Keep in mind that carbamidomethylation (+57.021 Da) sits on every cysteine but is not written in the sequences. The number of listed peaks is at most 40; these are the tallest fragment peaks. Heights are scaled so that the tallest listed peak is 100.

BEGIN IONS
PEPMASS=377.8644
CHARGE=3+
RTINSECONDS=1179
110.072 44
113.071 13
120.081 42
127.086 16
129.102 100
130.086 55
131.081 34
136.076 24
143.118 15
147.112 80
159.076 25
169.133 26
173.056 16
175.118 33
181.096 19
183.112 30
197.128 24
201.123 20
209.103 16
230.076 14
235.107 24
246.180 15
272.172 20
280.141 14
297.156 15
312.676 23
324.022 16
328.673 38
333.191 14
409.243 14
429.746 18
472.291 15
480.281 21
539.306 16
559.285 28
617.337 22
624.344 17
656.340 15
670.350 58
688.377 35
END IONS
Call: TGN(deam)GLAHAYVK (confidence 99%)
Error: -0.6 ppm | Cleavages seen: 8 of 10 | Order taken from the database: T1-G2, G4-L5
Labelled peaks: 147.112 y1, 246.180 y2, 409.243 y3, 480.281 y4, 617.337 y5, 688.377 y6, 429.746 y8 2+, 159.076 b2, 129.102 y1-H2O, 130.086 y1-NH3, 131.081 a2, 230.076 internal GN(deam)G, 280.141 internal AHA, 110.072 imm(H), 136.076 imm(Y)

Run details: The sample analysed here came from Homo sapiens. Experimental condition: material: ejaculated spermatozoa. Protease used: trypsin. The spectra were recorded with HCD fragmentation.